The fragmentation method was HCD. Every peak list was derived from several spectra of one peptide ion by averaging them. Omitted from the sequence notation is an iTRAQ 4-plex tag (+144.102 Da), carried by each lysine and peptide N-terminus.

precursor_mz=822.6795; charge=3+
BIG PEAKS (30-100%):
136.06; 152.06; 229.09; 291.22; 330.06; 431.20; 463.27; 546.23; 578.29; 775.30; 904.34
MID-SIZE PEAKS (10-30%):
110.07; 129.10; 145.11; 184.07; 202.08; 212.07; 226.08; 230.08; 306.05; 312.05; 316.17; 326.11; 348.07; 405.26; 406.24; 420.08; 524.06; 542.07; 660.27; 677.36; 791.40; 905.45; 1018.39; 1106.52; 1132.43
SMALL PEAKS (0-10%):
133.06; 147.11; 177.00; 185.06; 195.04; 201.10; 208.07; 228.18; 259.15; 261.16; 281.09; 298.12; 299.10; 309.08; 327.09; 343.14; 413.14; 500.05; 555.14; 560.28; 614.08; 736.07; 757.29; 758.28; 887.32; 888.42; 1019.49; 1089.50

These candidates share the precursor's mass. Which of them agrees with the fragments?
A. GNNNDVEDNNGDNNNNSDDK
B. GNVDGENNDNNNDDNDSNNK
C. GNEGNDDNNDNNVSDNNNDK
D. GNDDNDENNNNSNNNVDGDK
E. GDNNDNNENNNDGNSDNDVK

(D)
Matched b and y fragment ions: 4 for A, 3 for B, 3 for C, 17 for D and 4 for E.

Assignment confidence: very high, 99%
What each peak is: 291.22 is y1, 406.24 is y2, 463.27 is y3, 578.29 is y4, 677.36 is y5, 791.40 is y6, 905.45 is y7, 1019.49 is y8, 1106.52 is y9, 316.17 is b2, 431.20 is b3, 546.23 is b4, 660.27 is b5, 775.30 is b6, 904.34 is b7, 1018.39 is b8, 1132.43 is b9, 560.28 is y4-H2O, 888.42 is y7-NH3, 1089.50 is y9-NH3, 757.29 is b6-H2O, 758.28 is b6-NH3, 887.32 is b7-NH3, 184.07 is int. NS-H2O, 201.10 is int. NN-CO, 202.08 is int. NS, 229.09 is int. NN, 230.08 is int. ND, 343.14 is int. NNN, 145.11 is whole tag